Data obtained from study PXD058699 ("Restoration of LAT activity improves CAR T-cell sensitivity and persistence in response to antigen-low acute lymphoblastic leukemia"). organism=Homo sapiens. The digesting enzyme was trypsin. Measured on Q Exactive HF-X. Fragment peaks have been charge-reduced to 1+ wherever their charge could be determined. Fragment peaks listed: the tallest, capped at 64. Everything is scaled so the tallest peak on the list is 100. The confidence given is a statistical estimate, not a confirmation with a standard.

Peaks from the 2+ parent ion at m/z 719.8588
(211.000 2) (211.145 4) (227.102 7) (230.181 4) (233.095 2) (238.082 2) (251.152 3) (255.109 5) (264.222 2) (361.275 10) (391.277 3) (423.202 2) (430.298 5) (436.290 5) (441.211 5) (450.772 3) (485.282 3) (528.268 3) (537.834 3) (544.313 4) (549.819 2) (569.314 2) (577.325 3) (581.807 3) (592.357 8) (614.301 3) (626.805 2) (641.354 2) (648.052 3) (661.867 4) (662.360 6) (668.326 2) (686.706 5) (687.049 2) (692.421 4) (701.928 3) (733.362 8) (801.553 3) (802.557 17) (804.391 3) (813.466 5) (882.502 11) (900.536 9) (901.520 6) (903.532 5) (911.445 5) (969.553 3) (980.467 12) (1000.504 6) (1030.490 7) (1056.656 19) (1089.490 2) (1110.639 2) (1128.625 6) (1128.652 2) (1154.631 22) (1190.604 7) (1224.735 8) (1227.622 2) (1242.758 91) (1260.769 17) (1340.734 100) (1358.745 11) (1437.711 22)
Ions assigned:
* 1154.631 = y10-H3PO4
* 802.557 = y7-H3PO4
* 980.467 = b9-H3PO4
* 361.275 = y3
* 900.536 = y7
* 1190.604 = b11-H3PO4
* 813.466 = b8-H3PO4
* 911.445 = b8
* 430.298 = y4-H3PO4
* 441.211 = b5-H3PO4
* 450.772 = y7^2
* 528.268 = y4
* 969.553 = y8-H3PO4
* 485.282 = y8-H3PO4^2
* 626.805 = y10^2
* 264.222 = y2
Possible identities: {"SVGQS(ph)PLR(+6)S(ph)PLK(+4)": "near certain, 98%"}
Modifications: phosphorylation on S5, a heavy SILAC label on R8, phosphorylation on S9 and a SILAC label on K12
Calculated monoisotopic mass: 1437.7027 Da
Observed mass: 1437.703 Da
Stretches of unproven order: S1-V2, G3-S5, P6-R8, L11-K12